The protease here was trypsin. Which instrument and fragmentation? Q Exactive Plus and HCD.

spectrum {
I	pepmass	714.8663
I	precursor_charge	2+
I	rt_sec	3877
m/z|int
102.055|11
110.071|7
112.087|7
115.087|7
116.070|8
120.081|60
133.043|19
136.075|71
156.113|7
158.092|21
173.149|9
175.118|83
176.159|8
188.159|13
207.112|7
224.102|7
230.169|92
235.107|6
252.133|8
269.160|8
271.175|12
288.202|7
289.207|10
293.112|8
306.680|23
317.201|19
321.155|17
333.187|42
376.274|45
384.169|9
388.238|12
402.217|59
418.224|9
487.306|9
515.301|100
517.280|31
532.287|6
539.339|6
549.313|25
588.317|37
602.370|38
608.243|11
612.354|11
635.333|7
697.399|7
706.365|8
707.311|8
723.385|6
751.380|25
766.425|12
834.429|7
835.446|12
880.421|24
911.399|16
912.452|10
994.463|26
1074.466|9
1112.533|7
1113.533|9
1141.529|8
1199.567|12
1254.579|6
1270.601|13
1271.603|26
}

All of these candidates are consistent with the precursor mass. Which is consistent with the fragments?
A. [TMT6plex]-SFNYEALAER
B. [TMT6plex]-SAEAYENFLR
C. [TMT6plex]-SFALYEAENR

(B)
Number of matched b and y ions: 3 for A, 13 for B and 3 for C.

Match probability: 99%
Labelled peaks: imm E (102.06); imm R-NH3 (112.09); imm F (120.08); imm Y (136.08); y1-NH3 (158.09); y1 (175.12); whole tag (230.17); y2-NH3 (271.18); y2 (288.20); a1 (289.21); b1 (317.20); b2 (388.24); b3 (517.28); y4-NH3 (532.29); y4 (549.31); b4 (588.32); a5 (723.39); b5 (751.38); b6 (880.42); y7 (912.45); b7 (994.46); y9 (1112.53); a8 (1113.53); b8 (1141.53)